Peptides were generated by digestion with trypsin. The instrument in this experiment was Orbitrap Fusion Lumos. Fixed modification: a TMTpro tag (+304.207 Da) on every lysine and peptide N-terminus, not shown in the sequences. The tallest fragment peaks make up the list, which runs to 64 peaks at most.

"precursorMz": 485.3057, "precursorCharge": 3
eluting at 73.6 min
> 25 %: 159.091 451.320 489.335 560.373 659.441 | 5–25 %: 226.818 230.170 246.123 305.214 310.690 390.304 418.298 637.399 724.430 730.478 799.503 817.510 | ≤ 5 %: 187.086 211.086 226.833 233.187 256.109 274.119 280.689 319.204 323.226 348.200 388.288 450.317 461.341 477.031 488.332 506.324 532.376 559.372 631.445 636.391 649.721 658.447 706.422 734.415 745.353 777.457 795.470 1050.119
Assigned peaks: b3 at 560.373 | y1 at 451.320 | b4 at 659.441 | b2 at 489.335 | Imm-W at 159.091 | y2 at 637.399 | y2-NH3^2+ at 310.690 | b1 at 418.298 | y3 at 724.430 | b5 at 730.478 | internal SW-CO at 246.123 | whole tag at 305.214 | b6-H2O at 799.503 | a1 at 390.304 | b6 at 817.510 | y4 at 795.470 | a4 at 631.445 | a3 at 532.376 | y4-H2O at 777.457 | internal SW at 274.119 | y2^2+ at 319.204 | internal SW-H2O at 256.109 | y3-H2O at 706.422 | a2 at 461.341
Ranking:
1) IAAVASWK (prob. 99%)
Chemical formula: C56[13C]14H114N12[15N]4O16
Mass error: +0.2 ppm
Neutral mass: 1452.895 Da
Residues the ladder does not order: none